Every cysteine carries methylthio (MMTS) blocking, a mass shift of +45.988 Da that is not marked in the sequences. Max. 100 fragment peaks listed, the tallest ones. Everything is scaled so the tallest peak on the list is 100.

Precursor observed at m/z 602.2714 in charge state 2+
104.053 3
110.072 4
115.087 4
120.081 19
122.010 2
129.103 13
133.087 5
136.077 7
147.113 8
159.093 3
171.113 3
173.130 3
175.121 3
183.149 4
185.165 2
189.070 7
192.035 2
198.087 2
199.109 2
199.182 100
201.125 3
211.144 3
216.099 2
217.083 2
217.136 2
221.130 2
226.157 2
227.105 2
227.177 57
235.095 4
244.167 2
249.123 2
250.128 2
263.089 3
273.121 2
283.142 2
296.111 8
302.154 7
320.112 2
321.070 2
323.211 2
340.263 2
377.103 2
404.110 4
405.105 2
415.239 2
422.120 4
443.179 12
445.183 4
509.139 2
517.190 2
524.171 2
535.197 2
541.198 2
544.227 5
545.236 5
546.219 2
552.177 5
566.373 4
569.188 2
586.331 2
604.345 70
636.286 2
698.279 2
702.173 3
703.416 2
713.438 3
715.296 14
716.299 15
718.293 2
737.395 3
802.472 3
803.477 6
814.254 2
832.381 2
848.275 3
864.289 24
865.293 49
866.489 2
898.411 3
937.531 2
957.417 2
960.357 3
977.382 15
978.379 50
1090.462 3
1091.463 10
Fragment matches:
m/z 199.182: a2
m/z 227.177: b2
m/z 864.289: y7
m/z 120.081: imm(F)
m/z 977.382: y8
m/z 715.296: y6
m/z 129.103: y1-H2O
m/z 443.179: y3
m/z 147.113: y1
m/z 296.111: y2
m/z 544.227: y4
m/z 422.120: int CGNT
m/z 235.095: int IC-CO
m/z 960.357: y8-NH3
m/z 1090.462: y9
m/z 263.089: int IC
m/z 321.070: int CGN
m/z 340.263: b3
m/z 216.099: int NT
m/z 698.279: y6-NH3
m/z 320.112: int ICG
m/z 198.087: int NT-H2O
m/z 221.130: int TF-CO
m/z 249.123: int TF
m/z 273.121: int GNT
Top hit: ILICGNTFCK, confident
Modifications: only the fixed ones; Elemental formula: C51H86N12O13S4; Monoisotopic mass: 1202.5320 Da; From protein: Translation initiation factor IF-2, mitochondrial (IFM1, P25038); Protein positions: 360-369; Measured neutral mass: 1202.528 Da; Stretches of unproven order: G5-N6

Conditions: The origin of the sample is Saccharomyces cerevisiae. The sample: material: mitochondria; method: Orbitrap Exploris 480, DDA positive mode. Protein cleavage by trypsin.